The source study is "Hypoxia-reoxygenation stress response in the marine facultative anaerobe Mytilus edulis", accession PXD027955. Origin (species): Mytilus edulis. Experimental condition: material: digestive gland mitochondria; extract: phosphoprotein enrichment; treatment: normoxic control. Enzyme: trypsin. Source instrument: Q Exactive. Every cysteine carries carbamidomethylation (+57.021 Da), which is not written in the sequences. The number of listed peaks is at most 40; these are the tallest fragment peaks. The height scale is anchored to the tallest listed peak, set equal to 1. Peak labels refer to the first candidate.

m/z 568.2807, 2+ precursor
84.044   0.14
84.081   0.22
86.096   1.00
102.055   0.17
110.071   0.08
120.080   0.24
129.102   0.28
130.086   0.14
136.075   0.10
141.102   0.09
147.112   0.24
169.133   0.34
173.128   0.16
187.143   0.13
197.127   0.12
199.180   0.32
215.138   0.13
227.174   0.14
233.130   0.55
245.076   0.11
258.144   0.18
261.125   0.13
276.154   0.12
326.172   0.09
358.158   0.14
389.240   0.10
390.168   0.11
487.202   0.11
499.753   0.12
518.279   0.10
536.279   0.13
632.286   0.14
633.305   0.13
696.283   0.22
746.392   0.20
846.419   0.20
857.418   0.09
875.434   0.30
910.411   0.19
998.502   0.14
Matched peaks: y1 at 147.112, y2 at 276.154, y3 at 389.240, y4 at 518.279, y5 at 633.305, y6 at 746.392, y7 at 875.434, b2 at 261.125, b3 at 390.168, y1-H2O at 129.102, y1-NH3 at 130.086, y2-H2O at 258.144, y7-H2O at 857.418, b2-CH4SO at 197.127, b3-CH4SO at 326.172, a2 at 233.130, precursor-CH4SO(2+) at 536.279, int(DE) at 245.076, int(ELD) at 358.158, int(ELDE) at 487.202, Imm-E-H2O at 84.044, Imm-K-NH3 at 84.081, Imm-L/I at 86.096, Imm-E at 102.055
Best match: M[Oxidation]LELDEIEK (confidence 0.99)
Mods: oxidation on M1 | Precursor error: -0.9 ppm | Share of listed intensity explained: 64% | Cleavages seen: 7 of 8 | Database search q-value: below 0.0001 | From protein: Proteasome subunit alpha type (MEDL_61506, A0A8S3UW39) | Location: 133-141 | Organism: Mytilus edulis | Order taken from the database: M1-L2